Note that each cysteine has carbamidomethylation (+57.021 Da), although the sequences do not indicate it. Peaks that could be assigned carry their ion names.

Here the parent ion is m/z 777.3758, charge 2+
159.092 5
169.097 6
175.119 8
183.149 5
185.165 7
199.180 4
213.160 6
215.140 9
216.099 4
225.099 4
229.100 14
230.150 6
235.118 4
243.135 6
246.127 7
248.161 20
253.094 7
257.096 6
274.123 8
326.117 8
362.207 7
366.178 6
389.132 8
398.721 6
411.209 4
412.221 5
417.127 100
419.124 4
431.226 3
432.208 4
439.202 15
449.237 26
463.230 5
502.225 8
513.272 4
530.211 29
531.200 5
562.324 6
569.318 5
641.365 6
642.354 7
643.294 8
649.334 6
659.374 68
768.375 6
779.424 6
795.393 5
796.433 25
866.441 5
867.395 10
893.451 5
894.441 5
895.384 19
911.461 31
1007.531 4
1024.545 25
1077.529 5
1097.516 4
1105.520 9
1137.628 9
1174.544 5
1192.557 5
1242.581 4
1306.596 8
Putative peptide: no peptide assigned
Measured neutral mass: 1552.737 Da

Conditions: Material from Bombyx mori was analysed. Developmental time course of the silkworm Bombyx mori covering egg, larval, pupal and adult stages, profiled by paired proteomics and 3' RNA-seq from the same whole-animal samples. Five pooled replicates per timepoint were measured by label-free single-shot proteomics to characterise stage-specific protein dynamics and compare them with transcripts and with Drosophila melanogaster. The digest was prepared with trypsin. Peptides were fragmented with HCD and the spectra were recorded on Orbitrap Exploris 480.